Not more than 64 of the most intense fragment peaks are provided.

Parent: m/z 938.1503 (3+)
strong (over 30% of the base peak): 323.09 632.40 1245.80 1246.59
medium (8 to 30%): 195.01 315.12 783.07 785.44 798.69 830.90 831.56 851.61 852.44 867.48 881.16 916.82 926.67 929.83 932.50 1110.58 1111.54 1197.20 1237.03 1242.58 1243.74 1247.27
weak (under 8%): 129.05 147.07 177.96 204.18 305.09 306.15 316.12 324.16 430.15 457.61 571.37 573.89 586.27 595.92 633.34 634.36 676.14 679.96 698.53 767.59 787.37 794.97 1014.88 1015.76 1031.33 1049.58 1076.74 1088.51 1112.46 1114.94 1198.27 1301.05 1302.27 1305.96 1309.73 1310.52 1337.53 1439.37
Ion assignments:
m/z 129.05: y1-18
m/z 147.07: y1
m/z 195.01: b2
m/z 305.09: b3-18
m/z 315.12: y3
m/z 323.09: b3
m/z 430.15: y4
m/z 798.69: y23^3
m/z 830.90: y24^3
m/z 932.50: parent-18^3
m/z 1076.74: y20^2
m/z 1110.58: b11-18
m/z 1111.54: b11-18 13C
m/z 1197.20: y23^2
m/z 1237.03: y24-17^2 or y24-18^2
m/z 1242.58: y11
m/z 1243.74: y11 13C
m/z 1245.80: y24^2
m/z 1309.73: y25^2
Rank 1: GHQPPGSQQPNTNAVGKEQLVSKDPAK
Match confidence: 0.90
Modifications: none | Monoisotopic mass: 2811.4264 Da | Mass error: +1.0 ppm | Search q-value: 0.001 | Source protein: ubiquitinyl hydrolase 1 (Usp31, E9Q6Y8) | Organism: Mus musculus | Neutral mass: 2811.429 Da | Order taken from the database: G1-H2, P5-S7, Q8-G16, K17-K23, P25-A26

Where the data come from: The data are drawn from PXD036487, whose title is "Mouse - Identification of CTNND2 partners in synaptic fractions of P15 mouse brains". The sample analysed here came from Mus musculus. Cleaved with trypsin. Instrument used: Orbitrap Fusion. Fragmentation used: HCD. Low-resolution MS/MS; allow 0.5 m/z on fragment masses.